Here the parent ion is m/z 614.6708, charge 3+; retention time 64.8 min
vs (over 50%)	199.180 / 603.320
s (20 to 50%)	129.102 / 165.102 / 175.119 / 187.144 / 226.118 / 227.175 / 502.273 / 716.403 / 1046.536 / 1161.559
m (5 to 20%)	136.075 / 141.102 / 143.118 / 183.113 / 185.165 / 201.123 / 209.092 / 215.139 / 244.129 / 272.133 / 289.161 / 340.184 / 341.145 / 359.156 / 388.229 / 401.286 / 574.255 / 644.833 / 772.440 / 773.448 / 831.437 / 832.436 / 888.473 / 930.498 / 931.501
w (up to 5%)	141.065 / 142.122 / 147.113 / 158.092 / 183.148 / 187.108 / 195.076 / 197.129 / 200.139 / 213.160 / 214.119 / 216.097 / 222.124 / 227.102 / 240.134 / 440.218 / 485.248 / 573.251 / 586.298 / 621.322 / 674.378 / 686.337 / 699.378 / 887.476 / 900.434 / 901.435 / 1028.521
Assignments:
175.119 y1 +R
289.161 y2 +N
388.229 y3 +V
502.273 y4 +N
603.320 y5 +T
716.403 y6 +I
831.437 y7 +D
930.498 y8 +V
644.833 y11 2+ +KDD
227.175 b2 +LI
158.092 y1-NH3
272.133 y2-NH3
485.248 y4-NH3
586.298 y5-NH3
699.378 y6-NH3
199.180 a2
185.165 int(LV-CO)
187.144 int(IT-CO)
197.129 int(IT-H2O)
213.160 int(LV)
214.119 int(NV)
215.139 int(IT)
216.097 int(TN)
244.129 int(DK)
359.156 int(DKD)
931.501 y8 iso1
Proposed peptides:
#1 LILVDKDDVDITNVNR, secure
Mods: none
Formula: C79H136N22O28
Calculated mass: 1840.9894 Da
Mass error: +0.6 ppm
Matched intensity: 57%
Bonds covered: 10 of 15
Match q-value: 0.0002
Precursor neutral mass: 1840.991 Da

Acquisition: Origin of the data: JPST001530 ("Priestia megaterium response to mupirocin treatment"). The material is from Priestia megaterium NBRC 15308 = ATCC 14581. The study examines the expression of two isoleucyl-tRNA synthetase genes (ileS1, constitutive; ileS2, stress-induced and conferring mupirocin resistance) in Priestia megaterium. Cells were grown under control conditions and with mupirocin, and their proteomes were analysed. The sample: strain: NBRC 15308 (ATCC 14581). Protein digestion was performed with trypsin. Source instrument: Q Exactive.